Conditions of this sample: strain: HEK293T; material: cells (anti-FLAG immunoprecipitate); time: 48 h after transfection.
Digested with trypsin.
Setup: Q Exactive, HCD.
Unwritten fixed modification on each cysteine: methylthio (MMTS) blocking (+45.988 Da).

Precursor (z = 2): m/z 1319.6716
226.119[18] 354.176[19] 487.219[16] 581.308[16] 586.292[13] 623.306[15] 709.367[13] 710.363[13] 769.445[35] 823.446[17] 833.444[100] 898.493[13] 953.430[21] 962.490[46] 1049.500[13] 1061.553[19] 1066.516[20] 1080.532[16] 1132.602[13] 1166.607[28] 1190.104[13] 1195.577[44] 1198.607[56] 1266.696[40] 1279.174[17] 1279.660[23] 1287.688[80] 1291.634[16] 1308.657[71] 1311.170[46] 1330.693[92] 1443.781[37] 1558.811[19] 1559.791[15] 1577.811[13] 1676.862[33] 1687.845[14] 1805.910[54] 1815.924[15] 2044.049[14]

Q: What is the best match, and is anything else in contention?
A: NKPQQNLQEDLPTAVEPLM(ox)EVTK
Match probability: 99%

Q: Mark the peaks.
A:
226.119 b2-NH3
354.176 internal-PQQ
581.308 internal-PQQNL
586.292 internal-PLM(ox)EV
623.306 y5
709.367 internal-PQQNLQ
710.363 b6
769.445 y7-CH4SO
823.446 b7
833.444 y7
898.493 y8-CH4SO
962.490 y8
1061.553 y9
1080.532 b9
1132.602 y10
1166.607 y21-CH4SO^2
1190.104 y21-NH3^2
1195.577 b10
1198.607 y21^2
1266.696 y12-CH4SO
1291.634 b11-NH3
1308.657 b11
1311.170 p-NH3^2
1330.693 y12
1443.781 y13
1558.811 y14
1559.791 b14-H2O
1577.811 b14
1676.862 b15
1687.845 y15
1805.910 b16
1815.924 y16

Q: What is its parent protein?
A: PHD finger protein 3 (PHF3, Q92576), residues 1411 to 1433.

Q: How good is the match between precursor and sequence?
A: Calculated m/z: 1319.6733; error: -1.3 ppm.

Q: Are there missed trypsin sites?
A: No.

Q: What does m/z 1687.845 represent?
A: mz=1687.845; ion=y15; description=the last 15 residues (EDLPTAVEPLMEVTK), charge 1+